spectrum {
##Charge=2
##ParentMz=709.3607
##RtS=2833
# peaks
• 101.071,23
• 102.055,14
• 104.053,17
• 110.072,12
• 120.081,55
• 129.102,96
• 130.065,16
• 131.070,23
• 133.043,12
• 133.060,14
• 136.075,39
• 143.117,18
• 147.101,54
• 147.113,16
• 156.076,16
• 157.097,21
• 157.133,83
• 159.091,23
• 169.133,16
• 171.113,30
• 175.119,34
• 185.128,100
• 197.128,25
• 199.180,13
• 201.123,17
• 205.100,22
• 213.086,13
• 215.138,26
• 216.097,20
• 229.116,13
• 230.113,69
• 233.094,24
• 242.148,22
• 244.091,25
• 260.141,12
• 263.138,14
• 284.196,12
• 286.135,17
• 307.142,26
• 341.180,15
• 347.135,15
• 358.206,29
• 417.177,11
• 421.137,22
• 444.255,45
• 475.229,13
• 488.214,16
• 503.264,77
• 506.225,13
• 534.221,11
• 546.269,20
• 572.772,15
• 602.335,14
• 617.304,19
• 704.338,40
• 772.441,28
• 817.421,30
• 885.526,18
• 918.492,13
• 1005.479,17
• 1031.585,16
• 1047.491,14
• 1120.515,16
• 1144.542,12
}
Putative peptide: ALLDGMLSAGMKPN
Confidence in the match: 0.99
Alternatives: -
Modified residues: none; Mass error: -2.6 ppm; Intensity explained: 32%; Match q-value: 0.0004; Precursor neutral mass: 1416.707 Da; Termini: one end was not made by the enzyme; Stretches of unproven order: A1-L2, G5-M6, G10-M11
Labelled peaks: y1 +N 133.060, y2 +P 230.113, y3 +K 358.206, y5 +GM 546.269, y6 +A 617.304, y7 +S 704.338, y8 +L 817.421, y10 +GM 1005.479, y11 +D 1120.515, b2 +AL 185.128, y2-NH3 213.086, y3-NH3 341.180, a2 157.133, internal-SAG 216.097, internal-SAGM 347.135, internal-LDGM 417.177, imm(M) 104.053

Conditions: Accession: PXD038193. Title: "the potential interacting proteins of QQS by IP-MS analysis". Sample organism: Arabidopsis thaliana. Experimental condition: material: anthers; time: flower stage 12-15; genotype: QQS overexpression (35S:QQS-GFP); extract: anti-GFP immunoprecipitation. Enzymatic digestion was performed using trypsin. Spectra were recorded on LTQ using HCD fragmentation.